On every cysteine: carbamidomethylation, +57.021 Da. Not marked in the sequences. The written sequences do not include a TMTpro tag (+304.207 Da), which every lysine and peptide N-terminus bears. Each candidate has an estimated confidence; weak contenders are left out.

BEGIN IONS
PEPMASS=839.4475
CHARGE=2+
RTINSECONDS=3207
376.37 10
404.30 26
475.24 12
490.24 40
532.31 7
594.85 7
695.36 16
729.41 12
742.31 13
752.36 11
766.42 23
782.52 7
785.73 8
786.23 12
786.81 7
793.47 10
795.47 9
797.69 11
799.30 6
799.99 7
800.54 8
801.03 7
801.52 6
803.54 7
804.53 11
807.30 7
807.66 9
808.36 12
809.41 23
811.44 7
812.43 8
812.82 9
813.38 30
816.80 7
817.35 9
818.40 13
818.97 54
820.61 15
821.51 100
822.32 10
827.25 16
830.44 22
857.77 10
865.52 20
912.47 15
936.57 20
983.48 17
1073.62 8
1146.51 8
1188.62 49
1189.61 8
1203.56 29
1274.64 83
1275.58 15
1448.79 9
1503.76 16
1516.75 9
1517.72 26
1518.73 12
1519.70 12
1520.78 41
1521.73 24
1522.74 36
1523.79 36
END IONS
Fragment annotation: y12 1274.64, b9 1188.62, y4 490.24, y7 813.38, y11 1203.56, b1 404.30, b5 766.42, p-18^2+ 830.44, b7 936.57, b6 865.52, y9 983.48, b12 1503.76, b4 695.36, y12 isotope 1275.58, y8 912.47, y6 742.31, b2 475.24, b12^2+ 752.36, a1 376.37, y10 1146.51, b9 isotope 1189.61, b8 1073.62, b3 532.31, b9^2+ 594.85
Candidate: VAGYAVAHDVSER
Match confidence: near certain, 99%
Other candidates: none close
Mods: only the fixed ones | Molecular formula: C67[13C]7H117N19[15N]2O23 | Precursor error: -0.1 ppm | Share of listed intensity explained: 44% | Precursor neutral mass: 1676.880 Da | Cleavage: one end was not made by the enzyme | Order not fixed by the main ion series: V10-E12

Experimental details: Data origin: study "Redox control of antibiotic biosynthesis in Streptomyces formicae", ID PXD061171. Organism: Streptomyces formicae. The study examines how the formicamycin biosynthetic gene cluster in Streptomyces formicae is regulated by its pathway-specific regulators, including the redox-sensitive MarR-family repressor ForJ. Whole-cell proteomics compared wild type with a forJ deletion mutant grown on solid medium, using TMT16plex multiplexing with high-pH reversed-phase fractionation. The sample: material: whole-cell biomass; medium: SFM agar; time: 5 days growth. Protease used: trypsin. The measurements used Orbitrap Eclipse as the mass spectrometer and CID for fragmentation. MS2 resolution: low (0.5 m/z tolerance).